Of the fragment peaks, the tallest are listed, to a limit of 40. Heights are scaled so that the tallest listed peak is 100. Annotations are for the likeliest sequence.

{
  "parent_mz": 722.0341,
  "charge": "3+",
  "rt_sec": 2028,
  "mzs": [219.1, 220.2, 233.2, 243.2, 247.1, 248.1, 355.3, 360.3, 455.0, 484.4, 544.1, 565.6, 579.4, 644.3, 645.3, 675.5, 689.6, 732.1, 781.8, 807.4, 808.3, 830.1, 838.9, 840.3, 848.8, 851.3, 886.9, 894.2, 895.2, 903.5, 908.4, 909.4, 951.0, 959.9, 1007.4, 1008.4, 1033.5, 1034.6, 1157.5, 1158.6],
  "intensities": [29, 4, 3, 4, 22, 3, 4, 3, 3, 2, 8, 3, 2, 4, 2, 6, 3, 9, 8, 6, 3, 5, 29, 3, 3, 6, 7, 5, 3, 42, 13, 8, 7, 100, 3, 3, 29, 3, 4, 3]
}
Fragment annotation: 355.3 [y3] | 644.3 [y5] | 807.4 [y6] | 908.4 [y7] | 1007.4 [y8] | 675.5 [y11++] | 732.1 [y12++] | 838.9 [y14++] | 959.9 [y16++] | 1033.5 [y17++] | 247.1 [b2] | 360.3 [b3] | 1157.5 [b10] | 579.4 [b10++] | 219.1 [a2] | 645.3 [y5 isotope] | 808.3 [y6 isotope] | 909.4 [y7 isotope] | 1158.6 [b10 isotope]
Sequence: VFLENVIRDAVTYC(+57.02)EHAK (99%)
Mods: carbamidomethylation on C14 | Calculated monoisotopic mass: 2163.0783 Da | Precursor neutral mass: 2163.080 Da

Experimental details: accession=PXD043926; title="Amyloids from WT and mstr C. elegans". The sample under study is from Caenorhabditis elegans. The sample: strain: N2; genotype: wild type; material: whole worms; time: young adult; extract: amyloid enrichment (water-recovered, NaCl-precipitated insoluble fraction). Proteins were proteolysed with trypsin. Instrument: Orbitrap Fusion Lumos; fragmentation: HCD. Fragment masses are of low resolution, good to about 0.5 m/z.